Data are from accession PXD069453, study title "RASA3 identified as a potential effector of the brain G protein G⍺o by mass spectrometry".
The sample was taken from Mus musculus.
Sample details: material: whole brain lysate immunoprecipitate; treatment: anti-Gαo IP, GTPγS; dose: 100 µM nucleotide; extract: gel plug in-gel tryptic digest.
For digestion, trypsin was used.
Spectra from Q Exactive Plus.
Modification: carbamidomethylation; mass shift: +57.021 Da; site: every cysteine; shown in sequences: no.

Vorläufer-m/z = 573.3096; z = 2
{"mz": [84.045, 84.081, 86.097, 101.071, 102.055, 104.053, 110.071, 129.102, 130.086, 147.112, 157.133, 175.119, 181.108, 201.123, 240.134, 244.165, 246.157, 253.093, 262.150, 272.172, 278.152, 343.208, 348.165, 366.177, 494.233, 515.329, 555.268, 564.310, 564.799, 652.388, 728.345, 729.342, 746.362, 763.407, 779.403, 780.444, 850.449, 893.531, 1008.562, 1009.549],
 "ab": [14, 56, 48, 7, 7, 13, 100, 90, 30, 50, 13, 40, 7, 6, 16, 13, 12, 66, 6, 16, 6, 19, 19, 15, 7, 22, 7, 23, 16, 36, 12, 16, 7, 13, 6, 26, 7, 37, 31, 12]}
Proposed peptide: HDLQHAVVAR, probability 0.99
Monoisotopic mass: 1144.6101 Da
Share of listed intensity explained: 55%
Protein's organism: Mus musculus
Measured neutral mass: 1144.605 Da
Fragment assignments: immonium H (110.071), b(2) (253.093), immonium L/I (86.097), y(1) (175.119), y(8) (893.531), y(6) (652.388), y(9) (1008.562), y(7) (780.444), p-18^2+ (564.310), y(5) (515.329), b(3)-18 (348.165), p-17^2+ (564.799), b(3) (366.177), immonium Q-17 (84.045), y(2) (246.157), immonium Q (101.071), b(4) (494.233)